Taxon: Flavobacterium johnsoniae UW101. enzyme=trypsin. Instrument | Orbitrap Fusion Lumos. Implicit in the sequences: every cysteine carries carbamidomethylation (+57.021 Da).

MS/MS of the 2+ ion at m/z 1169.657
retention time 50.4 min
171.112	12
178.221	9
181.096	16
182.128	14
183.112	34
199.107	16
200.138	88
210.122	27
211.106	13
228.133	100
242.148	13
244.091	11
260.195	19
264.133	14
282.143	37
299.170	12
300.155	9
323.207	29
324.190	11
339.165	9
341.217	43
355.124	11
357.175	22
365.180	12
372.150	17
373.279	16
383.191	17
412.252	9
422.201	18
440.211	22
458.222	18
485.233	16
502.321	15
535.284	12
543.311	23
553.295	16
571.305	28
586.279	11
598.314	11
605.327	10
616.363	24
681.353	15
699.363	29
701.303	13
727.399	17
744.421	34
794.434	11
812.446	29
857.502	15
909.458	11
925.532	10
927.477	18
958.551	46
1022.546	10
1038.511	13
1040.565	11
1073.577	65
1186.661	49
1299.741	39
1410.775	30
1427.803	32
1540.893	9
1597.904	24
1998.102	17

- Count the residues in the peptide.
  The peptide has 21 residues.

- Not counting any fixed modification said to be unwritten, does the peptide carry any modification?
  None to report.

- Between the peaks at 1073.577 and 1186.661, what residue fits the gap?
  Between the peaks lies a gap of 113.084, matching leucine or isoleucine (L/I), for which the residue mass is 113.084.

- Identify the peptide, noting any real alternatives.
    QVLPTTTGIQLIDTIQNELIK: very strong

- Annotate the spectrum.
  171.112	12 [internal-GI]
178.221	9 [none]
181.096	16 [internal-PT-H2O]
182.128	14 [none]
183.112	34 [none]
199.107	16 [internal-PT]
200.138	88 [a2]
210.122	27 [b2-H2O]
211.106	13 [b2-NH3]
228.133	100 [b2]
242.148	13 [internal-IQ]
244.091	11 [internal-NE]
260.195	19 [y2]
264.133	14 [none]
282.143	37 [internal-PTT-H2O]
299.170	12 [internal-GIQ]
300.155	9 [internal-PTT]
323.207	29 [b3-H2O]
324.190	11 [b3-NH3]
339.165	9 [internal-NEL-H2O]
341.217	43 [b3]
355.124	11 [none]
357.175	22 [internal-NEL]
365.180	12 [none]
372.150	17 [internal-QNE]
373.279	16 [y3]
383.191	17 [none]
412.252	9 [internal-GIQL]
422.201	18 [none]
440.211	22 [none]
458.222	18 [internal-DTIQ]
485.233	16 [internal-IQNE]
502.321	15 [y4]
535.284	12 [none]
543.311	23 [none]
553.295	16 [none]
571.305	28 [internal-PTTTGI]
586.279	11 [none]
598.314	11 [none]
605.327	10 [none]
616.363	24 [y5]
681.353	15 [none]
699.363	29 [none]
701.303	13 [none]
727.399	17 [y6-NH3]
744.421	34 [y6]
794.434	11 [none]
812.446	29 [none]
857.502	15 [y7]
909.458	11 [none]
925.532	10 [none]
927.477	18 [none]
958.551	46 [y8]
1022.546	10 [b10-NH3]
1038.511	13 [none]
1040.565	11 [none]
1073.577	65 [y9]
1186.661	49 [y10]
1299.741	39 [y11]
1410.775	30 [y12-NH3]
1427.803	32 [y12]
1540.893	9 [y13]
1597.904	24 [y14]
1998.102	17 [y18]

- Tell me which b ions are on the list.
  b2 and b3.

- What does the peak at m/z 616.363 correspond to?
  The peak at m/z 616.363 is y5: the last 5 residues (NELIK), charge 1+.

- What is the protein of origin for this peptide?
  DNA topoisomerase (Fjoh_2289, A5FHK0), residues 519 to 539.

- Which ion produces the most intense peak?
  That's b2 at m/z 228.133, in other words the first 2 residues (QV), charge 1+.